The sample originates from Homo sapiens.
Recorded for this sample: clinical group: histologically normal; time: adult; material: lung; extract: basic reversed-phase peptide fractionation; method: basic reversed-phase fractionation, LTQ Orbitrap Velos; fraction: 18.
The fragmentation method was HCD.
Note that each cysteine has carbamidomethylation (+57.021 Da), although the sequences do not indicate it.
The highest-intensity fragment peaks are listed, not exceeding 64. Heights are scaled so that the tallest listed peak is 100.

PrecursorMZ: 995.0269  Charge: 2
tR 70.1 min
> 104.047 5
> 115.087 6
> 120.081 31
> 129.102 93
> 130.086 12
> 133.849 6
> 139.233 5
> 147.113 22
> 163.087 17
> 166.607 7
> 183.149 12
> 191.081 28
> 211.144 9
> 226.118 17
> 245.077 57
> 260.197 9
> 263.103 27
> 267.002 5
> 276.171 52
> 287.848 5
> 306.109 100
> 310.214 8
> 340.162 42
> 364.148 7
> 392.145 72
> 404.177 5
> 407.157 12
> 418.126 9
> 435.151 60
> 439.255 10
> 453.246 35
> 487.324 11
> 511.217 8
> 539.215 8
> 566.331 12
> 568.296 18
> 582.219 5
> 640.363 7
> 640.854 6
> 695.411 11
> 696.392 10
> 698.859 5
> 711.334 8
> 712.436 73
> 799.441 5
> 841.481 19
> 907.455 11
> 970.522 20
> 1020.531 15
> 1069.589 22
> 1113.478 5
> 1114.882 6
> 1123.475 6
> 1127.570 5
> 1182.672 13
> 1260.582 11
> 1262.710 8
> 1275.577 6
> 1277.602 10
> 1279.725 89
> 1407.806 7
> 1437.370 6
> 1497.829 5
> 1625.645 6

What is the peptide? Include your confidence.
1. [+43.0058]-FDEFKPLVEEPQNLIK [0.99]

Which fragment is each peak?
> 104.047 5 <?>
> 115.087 6 <?>
> 120.081 31 <imm F>
> 129.102 93 <y1-H2O>
> 130.086 12 <y1-NH3>
> 133.849 6 <?>
> 139.233 5 <?>
> 147.113 22 <y1>
> 163.087 17 <a1>
> 166.607 7 <?>
> 183.149 12 <PL-CO internal>
> 191.081 28 <b1>
> 211.144 9 <PL internal>
> 226.118 17 <PQ internal>
> 245.077 57 <DE internal>
> 260.197 9 <y2>
> 263.103 27 <?>
> 267.002 5 <?>
> 276.171 52 <FK internal>
> 287.848 5 <?>
> 306.109 100 <b2>
> 310.214 8 <PLV internal>
> 340.162 42 <PQN internal>
> 364.148 7 <?>
> 392.145 72 <DEF internal>
> 404.177 5 <?>
> 407.157 12 <a3>
> 418.126 9 <?>
> 435.151 60 <b3>
> 439.255 10 <PLVE internal>
> 453.246 35 <PQNL internal>
> 487.324 11 <y4>
> 511.217 8 <?>
> 539.215 8 <?>
> 566.331 12 <PQNLI internal>
> 568.296 18 <PLVEE internal>
> 582.219 5 <b4>
> 640.363 7 <y11^2>
> 640.854 6 <?>
> 695.411 11 <y6-NH3>
> 696.392 10 <?>
> 698.859 5 <?>
> 711.334 8 <?>
> 712.436 73 <y6>
> 799.441 5 <?>
> 841.481 19 <y7>
> 907.455 11 <?>
> 970.522 20 <y8>
> 1020.531 15 <?>
> 1069.589 22 <y9>
> 1113.478 5 <?>
> 1114.882 6 <?>
> 1123.475 6 <?>
> 1127.570 5 <?>
> 1182.672 13 <y10>
> 1260.582 11 <b10-NH3>
> 1262.710 8 <y11-NH3>
> 1275.577 6 <?>
> 1277.602 10 <b10>
> 1279.725 89 <y11>
> 1407.806 7 <?>
> 1437.370 6 <?>
> 1497.829 5 <?>
> 1625.645 6 <?>

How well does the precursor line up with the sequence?
Computed m/z 995.0200, giving +6.9 ppm error.

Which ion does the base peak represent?
The ion observed at m/z 306.109 is b2. It represents the first 2 residues (FD), charge 1+.

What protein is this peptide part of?
Albumin (ALB, P02768), residues 398 to 413.